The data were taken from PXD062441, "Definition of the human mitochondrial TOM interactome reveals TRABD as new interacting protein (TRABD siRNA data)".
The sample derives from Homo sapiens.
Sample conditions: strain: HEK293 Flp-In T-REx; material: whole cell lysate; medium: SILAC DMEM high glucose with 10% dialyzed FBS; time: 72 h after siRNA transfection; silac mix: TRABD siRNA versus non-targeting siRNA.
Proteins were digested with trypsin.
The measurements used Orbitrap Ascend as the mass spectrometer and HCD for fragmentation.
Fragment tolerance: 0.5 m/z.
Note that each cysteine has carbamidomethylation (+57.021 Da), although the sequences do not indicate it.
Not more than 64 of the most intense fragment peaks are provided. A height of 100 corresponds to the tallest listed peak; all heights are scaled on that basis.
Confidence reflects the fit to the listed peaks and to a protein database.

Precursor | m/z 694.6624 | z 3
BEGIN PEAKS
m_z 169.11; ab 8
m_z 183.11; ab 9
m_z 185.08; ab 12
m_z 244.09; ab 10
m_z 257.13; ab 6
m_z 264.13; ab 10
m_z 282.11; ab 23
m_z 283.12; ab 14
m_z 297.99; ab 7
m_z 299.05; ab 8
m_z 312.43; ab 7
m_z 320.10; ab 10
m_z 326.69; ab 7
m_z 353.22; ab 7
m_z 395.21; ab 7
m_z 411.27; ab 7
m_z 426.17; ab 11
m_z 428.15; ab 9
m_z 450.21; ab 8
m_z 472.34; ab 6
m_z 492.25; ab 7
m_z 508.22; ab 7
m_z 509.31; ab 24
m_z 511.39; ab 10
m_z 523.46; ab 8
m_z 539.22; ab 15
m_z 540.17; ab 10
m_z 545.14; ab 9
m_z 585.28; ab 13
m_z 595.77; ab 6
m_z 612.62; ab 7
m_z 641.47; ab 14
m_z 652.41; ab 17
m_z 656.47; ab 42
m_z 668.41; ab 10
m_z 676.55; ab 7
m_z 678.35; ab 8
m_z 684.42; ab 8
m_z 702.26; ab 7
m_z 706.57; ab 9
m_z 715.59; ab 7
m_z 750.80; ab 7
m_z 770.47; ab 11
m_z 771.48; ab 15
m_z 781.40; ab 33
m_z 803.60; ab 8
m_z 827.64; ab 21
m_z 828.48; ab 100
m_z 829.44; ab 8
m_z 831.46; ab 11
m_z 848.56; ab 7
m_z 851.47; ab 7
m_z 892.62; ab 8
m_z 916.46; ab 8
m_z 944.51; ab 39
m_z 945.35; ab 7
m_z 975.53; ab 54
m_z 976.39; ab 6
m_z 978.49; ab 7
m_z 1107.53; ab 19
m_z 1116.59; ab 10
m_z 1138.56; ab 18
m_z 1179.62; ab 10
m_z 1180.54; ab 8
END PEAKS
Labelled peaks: 185.08 y(1), 282.11 y(2), 395.21 y(3), 509.31 y(4), 771.48 y(6), 828.48 y(7), 975.53 y(8), 1138.56 y(9), 411.27 b(3), 539.22 b(4), 652.41 b(5), 326.69 b(5)²⁺, 781.40 b(6), 944.51 b(7), 1107.53 b(8), 264.13 y(2)-H2O, 492.25 y(4)-NH3, 827.64 y(13)-H2O²⁺, 916.46 a(7), 656.47 y(5) or b(10)²⁺, 829.44 y(7) M+1, 945.35 b(7) M+1, 976.39 y(8) M+1
Interpretation: ICHQIEYYFGDFNLPR(+10.01) (99%)
Molecular formula: C90[13C]6H134N20[15N]4O26S
Precursor error: -2.4 ppm
Cleavages seen: 12 of 15
Taxon: Homo sapiens